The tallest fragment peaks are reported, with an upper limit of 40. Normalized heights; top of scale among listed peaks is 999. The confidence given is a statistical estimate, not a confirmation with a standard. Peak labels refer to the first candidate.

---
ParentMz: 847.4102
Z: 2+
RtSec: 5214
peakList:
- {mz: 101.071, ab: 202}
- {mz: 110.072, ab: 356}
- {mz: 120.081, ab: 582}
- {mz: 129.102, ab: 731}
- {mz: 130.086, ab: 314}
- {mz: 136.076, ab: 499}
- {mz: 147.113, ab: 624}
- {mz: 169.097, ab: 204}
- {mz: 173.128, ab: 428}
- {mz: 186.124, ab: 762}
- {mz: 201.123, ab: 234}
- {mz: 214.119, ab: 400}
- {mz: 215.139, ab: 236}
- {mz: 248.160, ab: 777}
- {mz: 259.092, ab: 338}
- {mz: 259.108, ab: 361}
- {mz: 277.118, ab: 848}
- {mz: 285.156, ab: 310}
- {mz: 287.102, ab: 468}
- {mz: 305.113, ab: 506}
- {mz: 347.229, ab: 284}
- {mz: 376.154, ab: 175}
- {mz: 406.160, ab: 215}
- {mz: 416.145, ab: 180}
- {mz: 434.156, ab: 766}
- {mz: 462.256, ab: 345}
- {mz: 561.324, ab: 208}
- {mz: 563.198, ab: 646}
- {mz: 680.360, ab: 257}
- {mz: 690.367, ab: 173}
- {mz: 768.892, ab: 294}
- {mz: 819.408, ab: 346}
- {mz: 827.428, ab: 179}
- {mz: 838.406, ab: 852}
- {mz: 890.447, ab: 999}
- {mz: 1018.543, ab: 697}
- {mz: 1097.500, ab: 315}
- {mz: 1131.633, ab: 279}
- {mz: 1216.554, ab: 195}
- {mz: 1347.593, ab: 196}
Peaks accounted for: 147.11 y1 +K; 248.16 y2 +T; 347.23 y3 +V; 462.26 y4 +D; 561.32 y5 +V; 690.37 y6 +E; 819.41 y7 +E; 890.45 y8 +A; 1018.54 y9 +K; 1131.63 y10 +L; 768.89 y13++ +FEE; 305.11 b2 +(+42.01)-DF; 434.16 b3 +E; 563.20 b4 +E; 1347.59 b11; 129.10 y1-H2O; 130.09 y1-NH3; 287.10 b2-H2O; 416.15 b3-H2O; 277.12 a2; 406.16 a3; 838.41 precursor-H2O++; 173.13 int. VT-CO; 201.12 int. VT; 259.09 int. EE; 120.08 imm F
Proposed sequence: (+42.01)-DFEELKAEEVDVTK
Confidence in the match: 99%
Also possible: none in contention
Molecular formula: C74H116N16O29
Precursor error: -2.1 ppm
Matched intensity: 73%
Neutral mass: 1692.806 Da
Order taken from the database: none

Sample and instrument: This one is from Homo sapiens. Sample details: strain: SH-SY5Y; material: cells; genotype: tetracycline-inducible TrkA expression, induced; treatment: NGF, unstimulated control (SILAC mix); method: Q Exactive, triple SILAC labelling; extract: whole proteome, fractionated; silac time points: 0, 24, 48 h; fraction: F1. Digestion enzyme: trypsin. Which fragmentation method? HCD.